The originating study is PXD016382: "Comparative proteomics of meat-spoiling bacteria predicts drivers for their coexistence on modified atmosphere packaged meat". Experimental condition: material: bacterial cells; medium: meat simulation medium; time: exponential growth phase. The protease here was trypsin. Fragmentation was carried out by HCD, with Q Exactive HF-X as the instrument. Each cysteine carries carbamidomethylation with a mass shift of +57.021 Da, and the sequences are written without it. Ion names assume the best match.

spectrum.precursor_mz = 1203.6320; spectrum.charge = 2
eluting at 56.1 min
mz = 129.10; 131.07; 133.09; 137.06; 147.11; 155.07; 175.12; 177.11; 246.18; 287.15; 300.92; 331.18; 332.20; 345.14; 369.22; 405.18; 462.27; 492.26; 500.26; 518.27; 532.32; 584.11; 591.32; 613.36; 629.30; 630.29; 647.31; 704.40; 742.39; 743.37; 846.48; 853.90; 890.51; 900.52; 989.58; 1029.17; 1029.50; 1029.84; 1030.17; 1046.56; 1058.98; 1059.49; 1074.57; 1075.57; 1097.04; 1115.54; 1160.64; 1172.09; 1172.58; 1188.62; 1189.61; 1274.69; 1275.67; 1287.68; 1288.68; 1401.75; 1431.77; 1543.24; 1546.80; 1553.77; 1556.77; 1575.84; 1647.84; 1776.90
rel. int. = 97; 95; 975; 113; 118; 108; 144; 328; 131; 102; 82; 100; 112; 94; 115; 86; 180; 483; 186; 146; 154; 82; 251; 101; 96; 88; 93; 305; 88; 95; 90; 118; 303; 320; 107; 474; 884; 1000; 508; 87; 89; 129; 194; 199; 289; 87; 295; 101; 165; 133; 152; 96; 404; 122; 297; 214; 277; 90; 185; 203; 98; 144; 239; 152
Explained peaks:
| m/z | ion |
|---|---|
| 175.12 | y1 |
| 462.27 | y4 |
| 591.32 | y5 |
| 704.40 | y6 |
| 890.51 | y8 |
| 989.58 | y9 |
| 1160.64 | y11 |
| 1274.69 | y12 |
| 518.27 | b5 |
| 369.22 | b4-H2O |
| 500.26 | b5-H2O |
| 742.39 | b7-H2O |
Peptide: LTATMLETDGVNGNVSVIESTVR
Probability correct: 85%
Lower-ranked matches: none
Calculated monoisotopic mass: 2405.2108 Da
Mass error: +16.1 ppm
Bonds covered: 9 of 22
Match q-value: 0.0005
Measured neutral mass: 2405.249 Da
Order not shown by the fragments: L1-M5, L6-V11, G13-N14, S16-V17, S20-V22